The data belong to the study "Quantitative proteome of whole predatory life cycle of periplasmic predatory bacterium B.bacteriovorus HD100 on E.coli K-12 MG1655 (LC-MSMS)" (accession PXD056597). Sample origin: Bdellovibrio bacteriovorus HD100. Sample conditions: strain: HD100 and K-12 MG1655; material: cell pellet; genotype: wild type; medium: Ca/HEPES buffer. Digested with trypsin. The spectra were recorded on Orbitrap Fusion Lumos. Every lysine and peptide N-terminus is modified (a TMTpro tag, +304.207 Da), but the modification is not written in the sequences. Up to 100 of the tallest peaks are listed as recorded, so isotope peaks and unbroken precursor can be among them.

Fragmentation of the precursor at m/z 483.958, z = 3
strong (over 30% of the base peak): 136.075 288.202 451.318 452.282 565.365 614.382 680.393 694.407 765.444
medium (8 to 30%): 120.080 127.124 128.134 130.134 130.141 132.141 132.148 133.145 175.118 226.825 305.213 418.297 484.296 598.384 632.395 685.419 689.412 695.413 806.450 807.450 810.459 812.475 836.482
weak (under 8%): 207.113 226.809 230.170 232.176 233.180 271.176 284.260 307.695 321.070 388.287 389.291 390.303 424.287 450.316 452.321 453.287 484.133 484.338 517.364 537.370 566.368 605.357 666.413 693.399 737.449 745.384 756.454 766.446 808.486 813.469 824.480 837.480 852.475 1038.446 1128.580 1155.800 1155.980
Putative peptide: FLEAAYK
How sure: very strong
Elemental formula: C57[13C]14H110N10[15N]4O17; Calculated monoisotopic mass: 1448.8524 Da; Explained intensity: 65%; Protein match: Uncharacterized protein (Bd0225, Q6MR73); Position in protein: 543-549; Taxon: Bdellovibrio bacteriovorus; Measured neutral mass: 1448.852 Da
Peak assignments:
- y1, 451.318
- b3, 694.407
- imm Y, 136.075
- b1, 452.282
- y2, 614.382
- b2, 565.365
- b4, 765.444
- tag reporter, 132.141
- tag reporter, 132.148
- tag reporter, 133.145
- tag reporter, 130.141
- tag reporter, 130.134
- tag ion, 305.213
- imm F, 120.080
- tag reporter, 128.134
- b5, 836.482
- tag reporter, 127.124
- b3 M+1, 695.413
- y3, 685.419
- b4 M+1, 766.446
- a1, 424.287
- y1 M+1, 452.321
- y2++, 307.695
- a4, 737.449
- a3, 666.413
- b2 M+1, 566.368
- b1 M+1, 453.287
- y4, 756.454
- a2, 537.370
- b5 M+1, 837.480
- a5, 808.486